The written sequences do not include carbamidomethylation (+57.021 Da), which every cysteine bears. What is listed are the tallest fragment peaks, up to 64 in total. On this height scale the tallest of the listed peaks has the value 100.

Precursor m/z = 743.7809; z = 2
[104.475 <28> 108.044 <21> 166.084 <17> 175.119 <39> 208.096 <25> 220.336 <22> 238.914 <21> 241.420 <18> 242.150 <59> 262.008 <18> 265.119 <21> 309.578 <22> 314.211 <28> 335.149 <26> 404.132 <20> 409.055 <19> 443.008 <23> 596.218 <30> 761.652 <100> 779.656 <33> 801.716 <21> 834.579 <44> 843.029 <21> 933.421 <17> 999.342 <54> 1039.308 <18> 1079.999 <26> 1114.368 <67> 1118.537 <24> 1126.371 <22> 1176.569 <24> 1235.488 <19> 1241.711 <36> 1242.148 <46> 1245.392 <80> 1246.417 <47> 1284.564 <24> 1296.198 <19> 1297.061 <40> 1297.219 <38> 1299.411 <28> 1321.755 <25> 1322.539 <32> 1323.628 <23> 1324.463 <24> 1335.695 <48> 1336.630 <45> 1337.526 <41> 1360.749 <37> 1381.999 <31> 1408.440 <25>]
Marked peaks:
y1	175.119
b2	242.150
y2	335.149
y4	596.218
y7	999.342
y8	1114.368
y9	1245.392
Leading candidate: IQMDCNECTCR
Match confidence: 99%
Modifications: only the fixed ones; Molecular formula: C54H91N19O22S4; Theoretical neutral mass: 1485.5469 Da; Precursor mass error: +0.2 ppm; Intensity explained: 22%; Bond coverage: 6 of 10; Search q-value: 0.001; Protein match: Uncharacterized protein (MGAL_10B082883, A0A8B6GK87); Organism: Mytilus galloprovincialis; Order not fixed by the main ion series: I1-Q2, C5-E7, C8-T9

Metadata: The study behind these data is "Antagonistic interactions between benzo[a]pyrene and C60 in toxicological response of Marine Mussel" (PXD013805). Species of origin: Mytilus galloprovincialis. Sample conditions: material: digestive gland. Protease: trypsin. MS used: LTQ Orbitrap Velos.